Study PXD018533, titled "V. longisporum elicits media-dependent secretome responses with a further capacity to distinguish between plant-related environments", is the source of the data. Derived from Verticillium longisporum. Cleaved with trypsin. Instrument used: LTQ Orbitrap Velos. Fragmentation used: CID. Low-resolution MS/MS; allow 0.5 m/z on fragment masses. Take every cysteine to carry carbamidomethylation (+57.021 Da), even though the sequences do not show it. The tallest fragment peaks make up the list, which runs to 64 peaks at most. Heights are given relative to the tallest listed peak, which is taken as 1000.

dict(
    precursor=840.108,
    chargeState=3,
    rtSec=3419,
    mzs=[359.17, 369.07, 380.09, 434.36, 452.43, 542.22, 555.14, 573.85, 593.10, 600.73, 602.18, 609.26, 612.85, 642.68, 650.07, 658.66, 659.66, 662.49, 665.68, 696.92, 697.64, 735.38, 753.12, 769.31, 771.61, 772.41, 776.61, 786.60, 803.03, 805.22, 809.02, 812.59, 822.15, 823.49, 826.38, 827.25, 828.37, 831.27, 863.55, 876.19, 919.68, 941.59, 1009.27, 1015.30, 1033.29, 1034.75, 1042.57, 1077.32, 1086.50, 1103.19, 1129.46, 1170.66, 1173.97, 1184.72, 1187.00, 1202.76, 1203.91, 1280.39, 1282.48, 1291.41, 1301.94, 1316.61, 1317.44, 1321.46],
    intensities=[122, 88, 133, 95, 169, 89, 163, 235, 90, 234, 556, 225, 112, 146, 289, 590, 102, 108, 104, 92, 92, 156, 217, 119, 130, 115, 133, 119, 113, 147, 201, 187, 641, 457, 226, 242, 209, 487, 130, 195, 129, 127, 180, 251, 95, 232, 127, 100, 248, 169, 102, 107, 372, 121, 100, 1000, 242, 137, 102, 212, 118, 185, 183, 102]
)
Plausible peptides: no confident match
Observed mass: 2517.302 Da